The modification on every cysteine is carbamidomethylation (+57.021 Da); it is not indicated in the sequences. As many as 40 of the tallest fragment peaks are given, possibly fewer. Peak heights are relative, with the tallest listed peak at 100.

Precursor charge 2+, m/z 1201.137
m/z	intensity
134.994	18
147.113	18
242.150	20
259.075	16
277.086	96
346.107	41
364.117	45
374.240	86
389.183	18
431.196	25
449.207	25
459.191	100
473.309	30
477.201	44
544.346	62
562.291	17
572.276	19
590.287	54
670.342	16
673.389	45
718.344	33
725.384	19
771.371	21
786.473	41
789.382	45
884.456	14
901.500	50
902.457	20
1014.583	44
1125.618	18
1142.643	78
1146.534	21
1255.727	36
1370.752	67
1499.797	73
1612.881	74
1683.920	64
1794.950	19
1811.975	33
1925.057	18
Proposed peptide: M[Oxidation]ESILQALEDIQLDLEAVNIK (99%)
Modifications: oxidation on M1 | Share of listed intensity explained: 94% | Bonds covered: 18 of 20 | Protein match: Testis-specific Y-encoded-like protein 2 (TSPYL2, Q9H2G4) | Residues: 212-232 | Precursor neutral mass: 2400.259 Da
Peak assignments: 147.113 [y1]; 242.150 [LQ internal]; 259.075 [b2-H2O]; 277.086 [b2]; 346.107 [b3-H2O]; 364.117 [b3]; 374.240 [y3]; 449.207 [a4]; 459.191 [b4-H2O]; 473.309 [y4]; 477.201 [b4]; 544.346 [y5]; 562.291 [a5]; 572.276 [b5-H2O]; 590.287 [b5]; 673.389 [y6]; 718.344 [b6]; 725.384 [b7-CH4SO]; 771.371 [b7-H2O]; 786.473 [y7]; 789.382 [b7]; 884.456 [b8-H2O]; 901.500 [y8]; 1014.583 [y9]; 1125.618 [y10-NH3]; 1142.643 [y10]; 1146.534 [b10]; 1255.727 [y11]; 1370.752 [y12]; 1499.797 [y13]; 1612.881 [y14]; 1683.920 [y15]; 1794.950 [y16-NH3]; 1811.975 [y16]; 1925.057 [y17]

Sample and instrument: Sample species: Homo sapiens. Conditions of this sample: strain: U2OS; material: cells; method: Q Exactive HF. Proteolytic enzyme: trypsin. Which fragmentation method? HCD.